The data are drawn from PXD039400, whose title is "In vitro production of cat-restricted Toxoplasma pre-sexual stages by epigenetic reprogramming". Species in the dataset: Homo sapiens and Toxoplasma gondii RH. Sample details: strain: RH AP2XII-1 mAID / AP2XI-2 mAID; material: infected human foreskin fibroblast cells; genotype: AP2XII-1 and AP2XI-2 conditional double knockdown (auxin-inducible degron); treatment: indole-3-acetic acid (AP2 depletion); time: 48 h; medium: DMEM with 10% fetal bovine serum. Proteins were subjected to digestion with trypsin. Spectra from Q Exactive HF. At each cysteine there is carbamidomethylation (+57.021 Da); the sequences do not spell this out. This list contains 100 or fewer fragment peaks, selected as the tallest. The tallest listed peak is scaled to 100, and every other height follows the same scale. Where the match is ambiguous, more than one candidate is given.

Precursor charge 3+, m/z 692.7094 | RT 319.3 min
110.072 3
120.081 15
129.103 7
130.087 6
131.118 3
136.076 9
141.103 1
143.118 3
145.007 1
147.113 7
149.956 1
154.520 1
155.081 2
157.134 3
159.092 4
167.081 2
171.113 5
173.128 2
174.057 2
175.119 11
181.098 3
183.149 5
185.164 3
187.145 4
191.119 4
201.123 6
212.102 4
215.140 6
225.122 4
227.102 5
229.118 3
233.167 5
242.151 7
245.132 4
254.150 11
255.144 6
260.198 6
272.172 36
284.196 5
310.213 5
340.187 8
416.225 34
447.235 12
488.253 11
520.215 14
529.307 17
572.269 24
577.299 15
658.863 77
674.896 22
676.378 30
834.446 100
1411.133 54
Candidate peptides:
1. ASLFASPTAPSVLSAFLGSPR | 90%
Chemical formula: C95H150N24O28
Calculated mass: 2075.1051 Da
Precursor error: +0.6 ppm
Source protein: ATP-dependent RNA helicase (BN1205_009280, V5B176)
Species: Toxoplasma gondii
Precursor neutral mass: 2075.106 Da
Fragment assignments: 120.081: imm(F), 143.118: int. LG-CO, 171.113: int. LG, 173.128: int. SL-CO, 175.119: y1+, 201.123: int. SL, 254.150: b3-H2O+, 255.144: y2-NH3+, 272.172: y2+, 416.225: y4+, 529.307: y5+, 577.299: b6+, 676.378: y6+, 834.446: y8+